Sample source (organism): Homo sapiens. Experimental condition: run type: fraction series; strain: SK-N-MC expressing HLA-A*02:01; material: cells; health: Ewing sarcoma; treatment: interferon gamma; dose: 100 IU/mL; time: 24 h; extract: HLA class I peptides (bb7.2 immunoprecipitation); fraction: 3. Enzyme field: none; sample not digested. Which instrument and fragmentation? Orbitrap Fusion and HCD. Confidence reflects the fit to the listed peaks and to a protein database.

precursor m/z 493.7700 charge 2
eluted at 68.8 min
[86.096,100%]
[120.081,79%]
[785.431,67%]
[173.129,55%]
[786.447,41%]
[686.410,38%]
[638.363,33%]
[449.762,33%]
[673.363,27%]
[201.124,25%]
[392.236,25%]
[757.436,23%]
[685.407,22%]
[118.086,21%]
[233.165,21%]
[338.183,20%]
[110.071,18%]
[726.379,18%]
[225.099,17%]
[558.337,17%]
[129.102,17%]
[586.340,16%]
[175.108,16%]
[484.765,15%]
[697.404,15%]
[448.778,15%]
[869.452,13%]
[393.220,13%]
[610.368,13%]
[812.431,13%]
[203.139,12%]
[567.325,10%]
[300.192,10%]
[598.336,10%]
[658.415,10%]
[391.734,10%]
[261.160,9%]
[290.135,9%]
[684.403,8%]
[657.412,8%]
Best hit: FLSHLVDGV
Confidence: 99%
Elemental formula: C46H71N11O13; Precursor error: +2.2 ppm; Bond coverage: 5 of 8; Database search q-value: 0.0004; Observed mass: 985.525 Da; Residues whose order the peaks leave open: F1-L2, S3-L5
Labelled peaks: 86.10 -> immonium L/I, 110.07 -> immonium H, 118.09 -> y1, 120.08 -> immonium F, 175.11 -> y2, 233.17 -> a2, 261.16 -> b2, 290.14 -> y3, 338.18 -> int. LSH, 484.77 -> parent-18^2, 598.34 -> b5, 697.40 -> b6, 726.38 -> y7, 812.43 -> b7, 869.45 -> b8